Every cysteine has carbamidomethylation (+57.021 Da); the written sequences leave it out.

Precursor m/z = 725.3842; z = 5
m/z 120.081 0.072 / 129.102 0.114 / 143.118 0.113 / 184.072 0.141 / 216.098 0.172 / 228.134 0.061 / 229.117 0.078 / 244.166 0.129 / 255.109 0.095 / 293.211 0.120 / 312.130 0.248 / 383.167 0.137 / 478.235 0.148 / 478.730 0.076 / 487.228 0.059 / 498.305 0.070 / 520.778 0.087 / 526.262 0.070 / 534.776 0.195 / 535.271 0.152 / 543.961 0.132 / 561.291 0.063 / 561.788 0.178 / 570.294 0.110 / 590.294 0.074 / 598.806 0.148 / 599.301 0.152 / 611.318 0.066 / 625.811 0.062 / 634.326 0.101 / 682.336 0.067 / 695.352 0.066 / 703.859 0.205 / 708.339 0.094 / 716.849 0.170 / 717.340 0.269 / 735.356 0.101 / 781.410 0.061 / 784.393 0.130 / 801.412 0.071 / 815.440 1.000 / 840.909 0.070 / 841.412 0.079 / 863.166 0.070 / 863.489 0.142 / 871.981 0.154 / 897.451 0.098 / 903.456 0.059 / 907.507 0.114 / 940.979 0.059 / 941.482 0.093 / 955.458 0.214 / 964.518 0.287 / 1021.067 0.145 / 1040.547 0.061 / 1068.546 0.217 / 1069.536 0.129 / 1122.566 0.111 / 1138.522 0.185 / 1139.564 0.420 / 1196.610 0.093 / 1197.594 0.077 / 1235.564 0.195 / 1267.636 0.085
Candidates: {"TNDRPSIGNLAGAN[Deamidated]SLLNALPEEVIQQTFNLRR": "85%"}
Modifications: deamidation on N14
Theoretical neutral mass: 3621.8863 Da
Precursor mass error: -0.5 ppm
Bond coverage: 15 of 32
Precursor neutral mass: 3621.885 Da
Labelled peaks:
mz,ion
120.081,imm F
216.098,b2
228.134,int. NL
229.117,int. EV
478.235,b9++
487.228,b4
526.262,b10-NH3++
534.776,b10++
543.961,y13+++
561.291,b11-H2O++
561.788,b11-NH3++
570.294,b11++
590.294,b12-NH3++
598.806,b12++
625.811,b13-NH3++
634.326,b13++
735.356,b15++
784.393,b7
815.440,y13++
841.412,b8
871.981,y14++
907.507,y15++
940.979,b19++
941.482,b19++ M+1
955.458,b9
964.518,y16++
1021.067,y17++
1040.547,a10
1068.546,b10
1122.566,b11-NH3
1139.564,b11
1196.610,b12
1267.636,b13

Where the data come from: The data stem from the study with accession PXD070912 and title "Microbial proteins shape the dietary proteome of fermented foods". The sample: material: tempeh; extract: SDS lysate, S-Trap tryptic peptides. The digestion used trypsin. MS instrument: Orbitrap Exploris 480 | fragmentation: HCD.